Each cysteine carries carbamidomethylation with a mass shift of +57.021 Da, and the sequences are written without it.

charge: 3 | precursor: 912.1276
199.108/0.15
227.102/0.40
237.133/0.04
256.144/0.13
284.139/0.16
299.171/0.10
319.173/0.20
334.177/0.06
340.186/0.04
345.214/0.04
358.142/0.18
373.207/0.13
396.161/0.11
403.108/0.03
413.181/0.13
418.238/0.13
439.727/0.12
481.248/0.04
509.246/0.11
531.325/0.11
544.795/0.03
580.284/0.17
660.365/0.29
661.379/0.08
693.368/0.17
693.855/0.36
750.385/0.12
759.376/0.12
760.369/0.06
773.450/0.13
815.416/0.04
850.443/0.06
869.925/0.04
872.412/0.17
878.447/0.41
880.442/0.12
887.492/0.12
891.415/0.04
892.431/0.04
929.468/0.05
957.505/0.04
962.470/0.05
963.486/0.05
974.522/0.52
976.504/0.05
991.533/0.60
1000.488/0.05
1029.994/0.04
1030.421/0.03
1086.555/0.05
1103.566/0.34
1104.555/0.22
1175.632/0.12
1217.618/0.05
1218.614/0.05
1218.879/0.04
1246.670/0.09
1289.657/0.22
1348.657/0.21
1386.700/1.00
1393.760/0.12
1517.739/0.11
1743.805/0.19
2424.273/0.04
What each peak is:
y3: 319.173
y4: 418.238
y5: 531.325
y6: 660.365
y7: 773.450
y8: 887.492
y9: 974.522
y10: 1103.566
y11: 1289.657
y12: 1386.700
y12^2+: 693.855
y13: 1517.739
y13^2+: 759.376
y15^2+: 872.412
b4: 396.161
b5: 509.246
b6: 580.284
b7: 693.368
b8: 750.385
b9: 878.447
b9^2+: 439.727
b10: 991.533
b11^2+: 544.795
b12: 1217.618
b13: 1348.657
y9-NH3: 957.505
y10-NH3: 1086.555
y20-H2O^2+: 1104.555
y22-NH3^2+: 1218.614
a5: 481.248
int PE-CO: 199.108
int PE: 227.102
int PW-CO: 256.144
int PW: 284.139
int NIA: 299.171
int LPE: 340.186
int PEM: 358.142
int PWE: 413.181
Assignment: GSHNIALGQLPEMPWESNIEIVGSR 0.99
Modifications: none
Formula: C119H188N34O38S
Mass error: +2.4 ppm
From protein: FAST kinase domain-containing protein 1, mitochondrial (FASTKD1, Q53R41)
Location: 745-769
Species: Homo sapiens
Residues whose order the peaks leave open: G1-N4, G23-R25

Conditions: This sample is of Homo sapiens origin. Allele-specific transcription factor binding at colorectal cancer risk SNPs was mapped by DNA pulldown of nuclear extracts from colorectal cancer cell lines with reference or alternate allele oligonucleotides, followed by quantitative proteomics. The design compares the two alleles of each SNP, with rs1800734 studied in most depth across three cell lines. Sample conditions: strain: LoVo. Fragmentation | HCD.